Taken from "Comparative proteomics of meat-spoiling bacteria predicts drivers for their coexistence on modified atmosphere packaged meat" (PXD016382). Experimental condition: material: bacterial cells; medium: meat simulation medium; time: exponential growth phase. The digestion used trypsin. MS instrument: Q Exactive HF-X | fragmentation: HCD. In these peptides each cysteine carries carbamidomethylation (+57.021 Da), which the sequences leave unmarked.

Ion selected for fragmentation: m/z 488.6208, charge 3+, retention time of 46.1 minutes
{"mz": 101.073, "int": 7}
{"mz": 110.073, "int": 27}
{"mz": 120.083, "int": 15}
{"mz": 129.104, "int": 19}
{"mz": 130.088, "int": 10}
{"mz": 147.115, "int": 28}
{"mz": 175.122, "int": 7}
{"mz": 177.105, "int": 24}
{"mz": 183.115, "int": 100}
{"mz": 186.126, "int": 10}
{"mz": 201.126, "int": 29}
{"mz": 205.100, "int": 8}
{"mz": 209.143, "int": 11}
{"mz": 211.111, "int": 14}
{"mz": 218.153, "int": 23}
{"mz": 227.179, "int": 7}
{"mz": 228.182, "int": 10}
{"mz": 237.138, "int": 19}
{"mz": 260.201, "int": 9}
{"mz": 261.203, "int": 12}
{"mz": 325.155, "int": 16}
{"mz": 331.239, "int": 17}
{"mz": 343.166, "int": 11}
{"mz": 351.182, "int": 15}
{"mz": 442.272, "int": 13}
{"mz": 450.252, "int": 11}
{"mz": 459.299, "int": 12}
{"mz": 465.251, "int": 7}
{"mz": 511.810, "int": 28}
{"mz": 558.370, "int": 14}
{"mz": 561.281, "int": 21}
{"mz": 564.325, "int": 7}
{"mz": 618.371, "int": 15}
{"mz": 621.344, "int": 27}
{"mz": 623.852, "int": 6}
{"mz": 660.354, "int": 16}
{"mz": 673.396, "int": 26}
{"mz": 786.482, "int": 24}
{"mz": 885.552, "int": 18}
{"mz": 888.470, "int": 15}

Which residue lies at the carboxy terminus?
Lysine, written K.

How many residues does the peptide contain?
13 residues.

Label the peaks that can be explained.
| m/z | ion |
|---|---|
| 147.115 | y(1) |
| 218.153 | y(2) |
| 331.239 | y(3) |
| 459.299 | y(4) |
| 558.370 | y(5) |
| 673.396 | y(6) |
| 786.482 | y(7) |
| 885.552 | y(8) |
| 511.810 | y(9)²⁺ |
| 618.371 | y(11)²⁺ |
| 343.166 | b(3) |
| 623.852 | b(11)²⁺ |
| 129.104 | y(1)-H2O |
| 130.088 | y(1)-NH3 |
| 442.272 | y(4)-NH3 |
| 211.111 | b(2)-H2O |
| 325.155 | b(3)-H2O |
| 561.281 | b(5)-H2O |
| 660.354 | b(6)-H2O |
| 888.470 | b(8)-H2O |
| 201.126 | a(2) |
| 209.143 | internal-VH-CO |
| 237.138 | internal-VH |
| 351.182 | internal-NVH |
| 450.252 | internal-VNVH |
| 465.251 | internal-HVID |
| 101.073 | imm. Q |
| 110.073 | imm. H |

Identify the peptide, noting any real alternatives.
EVNVHVIDVQIAK 99%

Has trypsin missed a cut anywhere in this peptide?
The peptide contains none.